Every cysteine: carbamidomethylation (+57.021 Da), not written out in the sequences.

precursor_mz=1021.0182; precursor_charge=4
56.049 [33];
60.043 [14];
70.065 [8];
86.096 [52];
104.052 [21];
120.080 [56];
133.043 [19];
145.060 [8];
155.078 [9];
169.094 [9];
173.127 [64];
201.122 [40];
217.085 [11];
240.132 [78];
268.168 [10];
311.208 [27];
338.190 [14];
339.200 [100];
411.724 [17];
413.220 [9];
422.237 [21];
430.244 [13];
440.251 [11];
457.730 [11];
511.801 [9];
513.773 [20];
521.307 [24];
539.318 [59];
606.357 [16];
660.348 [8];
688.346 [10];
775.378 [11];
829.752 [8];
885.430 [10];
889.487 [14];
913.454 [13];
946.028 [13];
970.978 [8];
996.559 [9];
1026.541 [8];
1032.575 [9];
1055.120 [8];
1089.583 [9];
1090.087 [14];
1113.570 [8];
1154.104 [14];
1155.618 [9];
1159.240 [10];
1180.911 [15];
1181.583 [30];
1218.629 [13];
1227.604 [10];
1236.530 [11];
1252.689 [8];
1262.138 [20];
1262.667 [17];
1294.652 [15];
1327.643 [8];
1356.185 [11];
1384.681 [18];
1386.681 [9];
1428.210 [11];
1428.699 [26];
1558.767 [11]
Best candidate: TVPAAVPGICFLSGGMSEEDATLNLNAINLCPLPKPWK - 0.90
Mods: only the fixed ones | Chemical formula: C182H290N46O54S3 | Calculated monoisotopic mass: 4080.0523 Da | Mass error: -2.1 ppm | Intensity explained: 67% | Protein: Fructose-bisphosphate aldolase B (ALDOB, P05062) | Position in protein: 260-297 | Protein's organism: Homo sapiens | Order not fixed by the main ion series: T1-V2, P3-A5, P7-F11, G15-M16, D20-A21, N24-I28, N29-K35, P36-K38
Assigned peaks:
| m/z | ion |
|---|---|
| 60.04 | immonium S |
| 70.07 | immonium P |
| 86.10 | immonium L/I |
| 104.05 | immonium M |
| 120.08 | immonium F |
| 133.04 | immonium C(cam) |
| 145.06 | internal SG |
| 173.13 | a2 |
| 201.12 | b2 |
| 240.13 | internal PAA |
| 339.20 | internal VPAA |
| 413.22 | y3-NH3 |
| 422.24 | b5-H2O |
| 430.24 | y3 |
| 440.25 | b5 |
| 521.31 | b6-H2O |
| 539.32 | b6 |
| 688.35 | internal PGICFL |
| 889.49 | y15 2+ |
| 946.03 | y16 2+ |
| 996.56 | y17 2+ |
| 1089.58 | y19 2+ |
| 1090.09 | y19 2+ isotope |
| 1113.57 | b11 |
| 1154.10 | y20 2+ |
| 1181.58 | y32 3+ |
| 1218.63 | y21 2+ |
| 1252.69 | y10 |
| 1262.14 | y22 2+ |
| 1356.19 | y24 2+ |
| 1384.68 | y25 2+ |
| 1428.21 | y26 2+ |
| 1558.77 | b16 |

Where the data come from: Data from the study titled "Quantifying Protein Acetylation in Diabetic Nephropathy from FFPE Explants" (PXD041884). Source species: Homo sapiens. Recorded for this sample: material: kidney explant tissue (formalin-fixed paraffin-embedded); clinical group: non-diabetic control. Protease for the digest: trypsin. Peptides were fragmented with CID and the spectra were recorded on 6550 iFunnel Q-TOF LC/MS.